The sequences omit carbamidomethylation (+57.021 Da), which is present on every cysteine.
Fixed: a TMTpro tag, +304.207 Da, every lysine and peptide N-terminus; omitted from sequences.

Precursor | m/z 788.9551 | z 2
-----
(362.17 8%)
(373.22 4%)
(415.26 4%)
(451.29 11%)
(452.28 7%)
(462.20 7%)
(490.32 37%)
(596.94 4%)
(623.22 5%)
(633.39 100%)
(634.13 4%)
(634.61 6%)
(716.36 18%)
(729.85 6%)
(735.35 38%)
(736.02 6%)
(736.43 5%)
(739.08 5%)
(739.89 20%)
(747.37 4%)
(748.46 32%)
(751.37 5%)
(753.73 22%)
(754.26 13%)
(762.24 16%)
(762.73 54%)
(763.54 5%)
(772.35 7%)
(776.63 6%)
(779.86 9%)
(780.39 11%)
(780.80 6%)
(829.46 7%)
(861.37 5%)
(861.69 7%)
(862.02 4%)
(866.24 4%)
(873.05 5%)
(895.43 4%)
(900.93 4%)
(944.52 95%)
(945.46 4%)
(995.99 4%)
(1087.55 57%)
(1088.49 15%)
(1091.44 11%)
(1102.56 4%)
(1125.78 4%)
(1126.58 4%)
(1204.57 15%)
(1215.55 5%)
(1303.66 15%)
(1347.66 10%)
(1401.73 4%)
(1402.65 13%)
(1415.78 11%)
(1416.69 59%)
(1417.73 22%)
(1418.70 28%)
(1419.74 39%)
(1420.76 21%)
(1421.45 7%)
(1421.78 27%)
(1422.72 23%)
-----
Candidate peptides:
  GQPEIDFIVVR - firm, 99%
Modified residues: only the fixed ones
Calculated mass: 1575.8945 Da
Mass error: +0.7 ppm
Explained intensity: 45%
Bonds covered: 9 of 10
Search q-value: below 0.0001
Annotated peaks: 362.17 is b1+, 373.22 is y3+, 462.20 is a2+, 490.32 is b2+, 633.39 is y5+, 716.36 is b4+, 748.46 is y6+, 779.86 is p-H2O++, 829.46 is b5+, 861.37 is y7+, 944.52 is b6+, 945.46 is b6+ iso1, 1087.55 is y9+, 1088.49 is y9+ iso1, 1091.44 is b7+, 1204.57 is b8+, 1215.55 is y10+, 1303.66 is b9+, 1402.65 is b10+

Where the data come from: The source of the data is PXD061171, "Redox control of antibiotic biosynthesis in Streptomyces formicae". This one is from Streptomyces formicae. Sample details: material: whole-cell biomass; medium: SFM agar; time: 5 days growth. The enzyme used for digestion was trypsin. Acquisition details: instrument Orbitrap Eclipse, fragmentation CID. The fragment scans are low resolution (about ±0.5 m/z).